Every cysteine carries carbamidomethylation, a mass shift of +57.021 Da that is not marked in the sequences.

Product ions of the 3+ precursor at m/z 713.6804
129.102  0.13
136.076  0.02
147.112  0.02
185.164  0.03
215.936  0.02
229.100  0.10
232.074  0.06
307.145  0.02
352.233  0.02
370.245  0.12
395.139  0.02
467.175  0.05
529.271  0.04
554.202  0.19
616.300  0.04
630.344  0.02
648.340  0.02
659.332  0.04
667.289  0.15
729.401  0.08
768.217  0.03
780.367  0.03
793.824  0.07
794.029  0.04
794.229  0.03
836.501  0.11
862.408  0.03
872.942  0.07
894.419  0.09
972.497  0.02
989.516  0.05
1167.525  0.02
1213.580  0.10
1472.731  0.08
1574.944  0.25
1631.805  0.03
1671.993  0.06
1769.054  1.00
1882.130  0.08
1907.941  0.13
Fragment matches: 147.112 y1, 659.332 y11++, 1631.805 y14, 872.942 y15++, 1907.941 y16, 232.074 b2, 395.139 b3, 129.102 y1-H2O, 136.076 immonium Y
Rank 1: ACYLSINPQKDETLETEK (good)
Calculated mass: 2138.0202 Da; Precursor mass error: -0.4 ppm; Matched intensity: 15%; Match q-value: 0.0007; Protein match: Alpha-centractin (ACTR1A, P61163); Protein's organism: Homo sapiens; Observed mass: 2138.019 Da; Stretches of unproven order: A1-C2, S5-N7, P8-E17

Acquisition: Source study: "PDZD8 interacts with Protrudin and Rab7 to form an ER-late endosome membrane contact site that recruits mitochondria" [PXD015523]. The sample comes from Homo sapiens. Sample conditions: strain: HCT116; material: cells; treatment: DSP crosslinking; extract: immunoprecipitation, on-bead tryptic digest. Proteins were subjected to digestion with trypsin. The spectra were recorded on Q Exactive Plus. Where isotope peaks gave a fragment's charge, it was converted to its singly charged m/z.